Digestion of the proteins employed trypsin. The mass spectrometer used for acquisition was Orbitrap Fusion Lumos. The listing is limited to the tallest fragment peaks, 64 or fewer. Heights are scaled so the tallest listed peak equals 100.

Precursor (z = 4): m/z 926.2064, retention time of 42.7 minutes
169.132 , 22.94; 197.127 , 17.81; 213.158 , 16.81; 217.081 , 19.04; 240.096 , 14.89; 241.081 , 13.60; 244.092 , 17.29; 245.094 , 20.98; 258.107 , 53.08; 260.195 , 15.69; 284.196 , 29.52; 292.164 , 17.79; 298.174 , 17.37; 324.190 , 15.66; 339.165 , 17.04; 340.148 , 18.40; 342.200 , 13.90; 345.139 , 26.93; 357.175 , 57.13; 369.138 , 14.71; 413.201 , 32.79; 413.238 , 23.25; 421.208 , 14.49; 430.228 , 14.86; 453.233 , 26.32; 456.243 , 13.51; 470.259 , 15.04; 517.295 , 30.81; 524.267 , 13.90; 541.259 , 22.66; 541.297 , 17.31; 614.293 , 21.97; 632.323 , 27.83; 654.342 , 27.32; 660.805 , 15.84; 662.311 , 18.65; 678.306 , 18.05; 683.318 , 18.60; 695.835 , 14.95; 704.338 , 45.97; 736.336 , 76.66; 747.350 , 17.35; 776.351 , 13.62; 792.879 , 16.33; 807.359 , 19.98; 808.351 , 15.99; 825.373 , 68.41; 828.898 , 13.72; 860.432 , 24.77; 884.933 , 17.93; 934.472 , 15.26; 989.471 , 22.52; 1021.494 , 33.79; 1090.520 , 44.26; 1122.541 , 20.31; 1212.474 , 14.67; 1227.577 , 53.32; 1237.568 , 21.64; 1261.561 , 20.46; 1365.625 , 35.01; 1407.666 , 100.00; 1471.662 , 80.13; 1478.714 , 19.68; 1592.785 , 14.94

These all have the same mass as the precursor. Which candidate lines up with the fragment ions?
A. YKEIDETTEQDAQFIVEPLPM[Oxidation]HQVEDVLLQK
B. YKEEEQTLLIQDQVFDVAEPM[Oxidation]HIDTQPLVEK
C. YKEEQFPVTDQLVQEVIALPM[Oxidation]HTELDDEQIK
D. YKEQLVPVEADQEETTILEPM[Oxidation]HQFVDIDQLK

(C)
The counts of b and y ions that match are 4 for A, 5 for B, 24 for C and 3 for D.

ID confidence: firm, 99%
Labelled peaks: {"int. PV-CO": 169.132, "int. PV": 197.127, "int. LV": 213.158, "int. TD": 217.081, "int. EQ-H2O": 240.096, "int. DQ": 244.092, "int. PM[Oxidation]": 245.094, "int. EQ": 258.107, "y2": 260.195, "int. VIA": 284.196, "b2": 292.164, "int. PVT": 298.174, "int. EVI-H2O": 324.190, "int. EVI": 342.200, "int. TDQ": 345.139, "int. DQL": 357.175, "int. PVTD": 413.201, "int. EVIA": 413.238, "b3": 421.208, "int. DQLV": 456.243, "int. LVQE": 470.259, "y4": 517.295, "int. PVTDQ": 541.259, "y10++": 614.293, "y5": 632.323, "int. PVTDQL": 654.342, "b5": 678.306, "b11++": 683.318, "y12-CH4SO++": 704.338, "y12++": 736.336, "y6": 747.350, "y13++": 792.879, "b6-H2O": 807.359, "b6-NH3": 808.351, "b6": 825.373, "y7": 860.432, "y15++": 884.933, "y16++": 934.472, "y8": 989.471, "b8": 1021.494, "y9": 1090.520, "b9": 1122.541, "y10": 1227.577, "b10": 1237.568, "b11": 1365.625, "y12-CH4SO": 1407.666, "y12": 1471.662, "b12": 1478.714}